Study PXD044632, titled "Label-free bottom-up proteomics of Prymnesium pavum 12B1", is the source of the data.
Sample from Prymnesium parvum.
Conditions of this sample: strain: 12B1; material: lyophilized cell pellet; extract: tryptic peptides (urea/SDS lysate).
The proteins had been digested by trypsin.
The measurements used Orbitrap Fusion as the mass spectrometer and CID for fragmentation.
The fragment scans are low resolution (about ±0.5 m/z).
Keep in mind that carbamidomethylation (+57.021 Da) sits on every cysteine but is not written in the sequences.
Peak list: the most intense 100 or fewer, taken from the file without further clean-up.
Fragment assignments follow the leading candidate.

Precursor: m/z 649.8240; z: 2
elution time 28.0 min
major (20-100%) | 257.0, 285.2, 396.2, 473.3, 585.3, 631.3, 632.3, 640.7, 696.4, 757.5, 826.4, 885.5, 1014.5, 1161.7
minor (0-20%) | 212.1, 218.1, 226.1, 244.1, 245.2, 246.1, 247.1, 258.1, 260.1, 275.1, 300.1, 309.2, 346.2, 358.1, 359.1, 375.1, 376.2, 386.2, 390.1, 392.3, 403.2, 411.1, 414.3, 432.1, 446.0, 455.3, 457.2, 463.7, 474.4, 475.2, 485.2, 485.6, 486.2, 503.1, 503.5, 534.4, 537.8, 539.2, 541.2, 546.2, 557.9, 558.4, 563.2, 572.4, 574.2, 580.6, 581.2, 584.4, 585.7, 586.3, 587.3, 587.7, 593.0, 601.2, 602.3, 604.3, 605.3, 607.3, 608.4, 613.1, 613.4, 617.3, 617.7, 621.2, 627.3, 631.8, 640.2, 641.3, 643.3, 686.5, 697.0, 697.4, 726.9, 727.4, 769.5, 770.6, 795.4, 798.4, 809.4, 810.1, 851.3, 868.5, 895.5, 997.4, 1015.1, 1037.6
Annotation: {"376.2": "y4", "473.3": "y5", "572.4": "y6", "686.5": "y7", "757.5": "y8", "885.5": "y9", "1014.5": "y10", "1161.7": "y11", "285.2": "b2", "613.4": "b5", "727.4": "b6", "826.4": "b7", "455.3": "y5-H2O", "868.5": "y9-NH3", "396.2": "b3-H2O", "809.4": "b7-NH3", "257.0": "a2", "386.2": "a3", "585.3": "a5", "895.5": "a8", "640.7": "prec-H2O++", "474.4": "y5 13C"}
Leading candidate: HFEQANVPGTAK - confident, 99%
Mass error: -6.2 ppm | Matched intensity: 51% | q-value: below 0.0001 | Organism: Prymnesium parvum | Measured neutral mass: 1297.633 Da